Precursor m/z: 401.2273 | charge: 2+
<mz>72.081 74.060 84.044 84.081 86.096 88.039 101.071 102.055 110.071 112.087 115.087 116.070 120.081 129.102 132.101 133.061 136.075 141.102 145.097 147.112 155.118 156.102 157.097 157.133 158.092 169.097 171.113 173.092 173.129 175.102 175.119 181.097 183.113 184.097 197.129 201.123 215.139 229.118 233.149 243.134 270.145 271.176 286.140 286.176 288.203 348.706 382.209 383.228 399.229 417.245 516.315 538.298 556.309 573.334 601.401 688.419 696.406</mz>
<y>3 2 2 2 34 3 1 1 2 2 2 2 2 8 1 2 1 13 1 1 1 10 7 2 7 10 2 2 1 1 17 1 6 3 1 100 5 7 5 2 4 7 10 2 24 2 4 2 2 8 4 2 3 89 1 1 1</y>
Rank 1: DIGVELR
Confidence: very high
Modifications: none; Elemental formula: C34H60N10O12; Matched intensity: 78%; Cleavages seen: 5 of 6; Neutral mass: 800.440 Da
Peak labels: y1 175.12, y2 288.20, y3 417.25, y4 516.32, y5 573.33, b2 229.12, b3 286.14, y1-17 158.09, y2-17 271.18, y5-17 556.31, a1 88.04, a2 201.12, GV-28 internal 129.10, GV internal 157.10, IG internal 171.11, EL-28 internal 215.14, EL internal 243.13, imm(V) 72.08, imm(E-18) 84.04, imm(L/I) 86.10, imm(E) 102.06, imm(R-17) 112.09

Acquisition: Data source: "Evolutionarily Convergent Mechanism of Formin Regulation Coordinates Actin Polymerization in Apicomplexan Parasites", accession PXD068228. The sample is from Toxoplasma gondii ME49. Experimental condition: strain: ME49; extract: in-gel tryptic digest. The peptides result from digestion with trypsin. Analysis was carried out on Orbitrap Eclipse.